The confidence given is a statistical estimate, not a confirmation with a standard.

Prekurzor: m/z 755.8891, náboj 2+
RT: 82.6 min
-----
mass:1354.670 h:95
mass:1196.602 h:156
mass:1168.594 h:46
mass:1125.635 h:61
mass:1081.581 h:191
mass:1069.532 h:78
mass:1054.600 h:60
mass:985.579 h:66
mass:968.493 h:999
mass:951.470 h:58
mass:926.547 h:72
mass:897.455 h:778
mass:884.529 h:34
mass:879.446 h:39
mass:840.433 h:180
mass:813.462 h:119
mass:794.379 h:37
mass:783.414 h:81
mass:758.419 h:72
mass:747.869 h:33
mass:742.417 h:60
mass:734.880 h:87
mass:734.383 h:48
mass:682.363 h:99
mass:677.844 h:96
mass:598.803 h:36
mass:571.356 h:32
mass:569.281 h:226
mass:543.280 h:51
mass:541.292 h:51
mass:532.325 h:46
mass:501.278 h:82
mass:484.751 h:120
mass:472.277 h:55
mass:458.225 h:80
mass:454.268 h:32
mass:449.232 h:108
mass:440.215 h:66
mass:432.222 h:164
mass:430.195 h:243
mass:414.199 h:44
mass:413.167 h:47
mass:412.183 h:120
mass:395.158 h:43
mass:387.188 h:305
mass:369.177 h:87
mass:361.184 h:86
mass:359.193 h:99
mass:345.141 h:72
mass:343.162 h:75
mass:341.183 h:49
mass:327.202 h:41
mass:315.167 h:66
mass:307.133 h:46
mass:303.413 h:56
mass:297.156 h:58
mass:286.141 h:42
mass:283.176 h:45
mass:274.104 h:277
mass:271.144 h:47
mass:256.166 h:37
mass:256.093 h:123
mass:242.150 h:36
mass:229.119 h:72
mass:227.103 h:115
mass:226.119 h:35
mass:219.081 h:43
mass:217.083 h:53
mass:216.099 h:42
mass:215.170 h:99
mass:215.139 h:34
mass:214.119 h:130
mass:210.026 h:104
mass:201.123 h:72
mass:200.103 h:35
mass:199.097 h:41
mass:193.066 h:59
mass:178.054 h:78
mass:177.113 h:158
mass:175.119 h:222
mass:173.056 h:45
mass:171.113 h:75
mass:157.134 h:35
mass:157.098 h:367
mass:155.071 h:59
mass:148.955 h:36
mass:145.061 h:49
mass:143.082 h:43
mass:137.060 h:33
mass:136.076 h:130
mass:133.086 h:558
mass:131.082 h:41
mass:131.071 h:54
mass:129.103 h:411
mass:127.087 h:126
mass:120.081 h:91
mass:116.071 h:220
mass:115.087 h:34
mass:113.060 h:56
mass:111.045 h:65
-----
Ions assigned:
- y1, 175.119
- y3, 361.184
- y4, 432.222
- y5, 569.281
- y6, 682.363
- y7, 783.414
- y8, 840.433
- y9, 897.455
- y9^2, 449.232
- y10, 968.493
- y10^2, 484.751
- y11, 1081.581
- y11^2, 541.292
- y12, 1196.602
- y12^2, 598.803
- y14, 1354.670
- y14^2, 677.844
- b1, 157.098
- b2, 214.119
- b3, 315.167
- b4, 430.195
- b5, 543.280
- y9-18, 879.446
- y10-17, 951.470
- b3-18, 297.156
- b4-18, 412.183
- a1, 129.103
- internal DI-28, 201.123
- internal TI, 215.139
- internal GGT, 216.099
- internal TD, 217.083
- internal DI, 229.119
- internal IAG, 242.150
- internal GTD-18, 256.093
- internal GTD, 274.104
- internal GTDI, 387.188
Sequence: (carb)-IGTDIAGGTIHAGER
ID confidence: 85%
Modified residues: carbamylation on the N-terminus
Formula: C62H103N21O23
Calculated mass: 1509.7536 Da
Explained intensity: 58%
From protein: Putative Orotate phosphoribosyltransferase (Modular protein) (NITINOP_0950, A0A0S4KPK5)
Location: 148-162
Taxon: Candidatus Nitrospira

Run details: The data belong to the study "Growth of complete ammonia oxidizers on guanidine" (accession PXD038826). This one is from Candidatus Nitrospira inopinata. The protein sample was treated with trypsin for digestion. Precursors were fragmented using HCD; instrument: Q Exactive HF.